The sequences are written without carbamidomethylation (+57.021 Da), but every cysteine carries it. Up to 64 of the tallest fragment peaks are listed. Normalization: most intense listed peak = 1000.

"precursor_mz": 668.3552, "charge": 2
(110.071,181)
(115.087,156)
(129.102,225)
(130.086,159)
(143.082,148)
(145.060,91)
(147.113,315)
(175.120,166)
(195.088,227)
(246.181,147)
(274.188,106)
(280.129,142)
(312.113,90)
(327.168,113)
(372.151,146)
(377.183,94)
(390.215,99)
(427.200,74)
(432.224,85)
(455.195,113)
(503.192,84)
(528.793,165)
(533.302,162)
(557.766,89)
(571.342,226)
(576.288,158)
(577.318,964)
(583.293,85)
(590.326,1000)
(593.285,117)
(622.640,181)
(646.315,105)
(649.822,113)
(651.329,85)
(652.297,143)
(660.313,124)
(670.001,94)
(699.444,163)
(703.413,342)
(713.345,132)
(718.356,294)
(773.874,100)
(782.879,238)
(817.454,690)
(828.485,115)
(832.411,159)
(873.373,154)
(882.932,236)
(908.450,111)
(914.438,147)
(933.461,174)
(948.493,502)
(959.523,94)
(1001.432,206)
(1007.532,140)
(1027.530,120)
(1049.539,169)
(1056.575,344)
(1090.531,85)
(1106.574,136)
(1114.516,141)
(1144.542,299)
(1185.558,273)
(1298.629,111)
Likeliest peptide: [-18.0106]-EAPPMEKPEVVK
Est. probability: 0.70
Next best: none
Precursor neutral mass: 1334.696 Da
Peak annotations: 129.10 y1-H2O; 130.09 y1-NH3; 147.11 y1; 246.18 y2; 280.13 b3; 377.18 b4; 455.20 PPME internal; 528.79 y9^2; 571.34 y5; 577.32 y10^2; 583.29 PPMEK internal; 699.44 y6; 828.49 y7; 959.52 y8; 1056.58 y9; 1090.53 b10

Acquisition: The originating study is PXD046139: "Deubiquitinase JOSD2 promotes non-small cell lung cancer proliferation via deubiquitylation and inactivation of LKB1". Derived from Homo sapiens. Conditions of this sample: material: cell lysate affinity pull-down. Peptides were produced with trypsin as the protease. The spectra come from Q Exactive Plus, and fragmentation was by HCD.